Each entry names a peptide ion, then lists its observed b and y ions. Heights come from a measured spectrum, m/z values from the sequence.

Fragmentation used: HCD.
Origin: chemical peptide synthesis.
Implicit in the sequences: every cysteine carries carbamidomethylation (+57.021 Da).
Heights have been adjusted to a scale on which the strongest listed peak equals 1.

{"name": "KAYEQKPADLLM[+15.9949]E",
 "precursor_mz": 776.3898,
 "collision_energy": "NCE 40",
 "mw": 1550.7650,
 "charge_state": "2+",
 "mass_to_charge": [295.096,748.399,200.139,363.203,620.304,492.245,516.261,148.060,408.180,458.748,572.803,1031.516,804.381,1144.600,916.489,423.229,932.476],
 "relInt": [1.00,0.36,0.24,0.22,0.22,0.16,0.16,0.13,0.11,0.09,0.09,0.09,0.07,0.07,0.04,0.02,0.02],
 "assignment": ["y2","b6","b2","b3","b5","b4","b9++","y1","y3","b8++","b10++","b9","y7","b10","b8","b7++","y8"]}

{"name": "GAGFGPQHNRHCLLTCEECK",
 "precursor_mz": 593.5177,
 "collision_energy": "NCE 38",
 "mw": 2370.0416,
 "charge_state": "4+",
 "mass_to_charge": [307.143,129.066,826.307,147.113,680.305,725.259,878.887,939.391,436.186,186.087,565.229,661.298,748.335,716.836,810.358,753.337,729.328,580.279,660.294,1052.475],
 "relInt": [1.00,0.68,0.50,0.38,0.29,0.27,0.27,0.25,0.21,0.20,0.19,0.14,0.13,0.12,0.12,0.11,0.06,0.05,0.05,0.05],
 "assignment": ["y2","b2","y6","y1","y16+++","y5","y13++","y7","y3","b3","y4","y15+++","y18+++","b13++","y12++","y11++","y17+++","b11++","b12++","y8"]}

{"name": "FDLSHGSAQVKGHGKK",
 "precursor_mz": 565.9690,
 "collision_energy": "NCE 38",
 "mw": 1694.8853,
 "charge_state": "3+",
 "mass_to_charge": [263.103,147.113,526.310,617.344,654.405,1096.622,660.860,548.815,332.229,753.473,943.427,469.288,774.916,775.397,717.402,815.368,275.208,682.839,1039.601,327.706,476.788,600.278,376.187,744.331,952.569,657.299],
 "relInt": [1.00,0.99,0.97,0.67,0.64,0.50,0.49,0.38,0.32,0.32,0.26,0.23,0.22,0.22,0.21,0.21,0.20,0.20,0.19,0.14,0.11,0.11,0.09,0.09,0.09,0.07],
 "assignment": ["b2","y1","y5","y12++","y6","y11","y13++","y11++","y3","y7","b9","y4","y15++","b15++","y14++","b8","y2","b13++","y10","y6++","y9++","b5","b3","b7","y9","b6"]}

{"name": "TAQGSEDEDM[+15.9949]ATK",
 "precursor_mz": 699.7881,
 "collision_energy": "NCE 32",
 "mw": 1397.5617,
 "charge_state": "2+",
 "mass_to_charge": [1098.426,173.092,825.329,1041.404,710.303,954.372,581.260,613.746,466.233,248.160,147.113,301.151,319.198,1226.484,358.172],
 "relInt": [1.00,0.34,0.34,0.28,0.21,0.19,0.17,0.16,0.15,0.14,0.13,0.12,0.11,0.09,0.06],
 "assignment": ["y10","b2","y7","y9","y6","y8","y5","y11++","y4","y2","y1","b3","y3","y11","b4"]}

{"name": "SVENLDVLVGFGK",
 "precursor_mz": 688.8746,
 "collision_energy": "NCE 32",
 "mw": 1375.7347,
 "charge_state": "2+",
 "mass_to_charge": [834.472,408.224,187.108,620.377,507.293,1190.642,719.445,1061.599,947.556,204.134,316.150,351.203,543.277,1173.615,430.193,757.373,147.113,658.304],
 "relInt": [1.00,0.97,0.71,0.57,0.53,0.52,0.43,0.43,0.38,0.32,0.18,0.18,0.14,0.14,0.12,0.05,0.04,0.03],
 "assignment": ["y8","y4","b2","y6","y5","y11","y7","y10","y9","y2","b3","y3","b5","b11","b4","b7","y1","b6"]}

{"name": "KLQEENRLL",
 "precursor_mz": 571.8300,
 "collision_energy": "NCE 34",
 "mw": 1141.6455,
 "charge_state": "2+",
 "mass_to_charge": [901.474,1014.558,773.415,644.373,242.186,449.741,515.330,370.245,506.283,132.102,401.287,499.287,245.186,451.241,628.330,742.373],
 "relInt": [1.00,0.69,0.47,0.26,0.21,0.19,0.18,0.10,0.10,0.04,0.04,0.04,0.03,0.03,0.03,0.03],
 "assignment": ["y7","y8","y6","y5","b2","b7++","y4","b3","b8++","y1","y3","b4","y2","y7++","b5","b6"]}

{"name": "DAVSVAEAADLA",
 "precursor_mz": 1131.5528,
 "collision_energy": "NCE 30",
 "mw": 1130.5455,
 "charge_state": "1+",
 "mass_to_charge": [373.172,472.240,743.357,672.320,543.277,286.140,929.421,814.394,187.071],
 "relInt": [1.00,0.83,0.79,0.73,0.58,0.56,0.44,0.29,0.17],
 "assignment": ["b4","b5","b8","b7","b6","b3","b10","b9","b2"]}